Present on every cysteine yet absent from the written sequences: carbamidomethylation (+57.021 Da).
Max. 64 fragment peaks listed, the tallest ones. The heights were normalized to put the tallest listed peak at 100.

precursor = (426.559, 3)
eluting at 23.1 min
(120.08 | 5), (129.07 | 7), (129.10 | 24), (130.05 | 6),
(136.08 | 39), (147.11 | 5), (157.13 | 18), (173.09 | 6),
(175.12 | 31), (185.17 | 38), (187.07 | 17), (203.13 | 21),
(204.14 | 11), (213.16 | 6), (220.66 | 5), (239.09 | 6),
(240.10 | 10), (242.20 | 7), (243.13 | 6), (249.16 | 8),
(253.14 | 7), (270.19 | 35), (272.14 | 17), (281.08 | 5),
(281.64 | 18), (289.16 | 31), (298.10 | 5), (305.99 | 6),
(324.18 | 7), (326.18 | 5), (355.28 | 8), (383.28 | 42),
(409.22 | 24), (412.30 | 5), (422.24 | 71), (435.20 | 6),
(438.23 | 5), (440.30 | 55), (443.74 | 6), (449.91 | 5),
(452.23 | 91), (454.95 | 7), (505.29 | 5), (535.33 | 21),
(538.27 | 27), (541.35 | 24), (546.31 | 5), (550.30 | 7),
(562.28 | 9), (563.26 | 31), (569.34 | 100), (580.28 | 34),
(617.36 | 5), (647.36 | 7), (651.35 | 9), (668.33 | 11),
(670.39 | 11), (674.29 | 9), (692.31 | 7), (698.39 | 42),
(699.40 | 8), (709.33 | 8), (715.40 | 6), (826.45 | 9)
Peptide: RILGEEQYNR
Estimated confidence: high
Modifications: none
Chemical formula: C54H88N18O18
Matched intensity: 59%
Residues the ladder does not order: R1-I2
Annotated peaks: 136.08 is immonium Y; 175.12 is y1; 187.07 is int. GE; 220.66 is b4++; 242.20 is a2; 270.19 is b2; 272.14 is y2-NH3; 289.16 is y2; 355.28 is a3; 383.28 is b3; 412.30 is a4; 435.20 is y3-NH3; 440.30 is b4; 452.23 is y3; 541.35 is a5; 562.28 is y4-H2O; 563.26 is y4-NH3; 569.34 is b5; 580.28 is y4; 670.39 is a6; 692.31 is y5-NH3; 698.39 is b6; 709.33 is y5; 826.45 is b7

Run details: The sample is from Homo sapiens. Fragmentation method: HCD.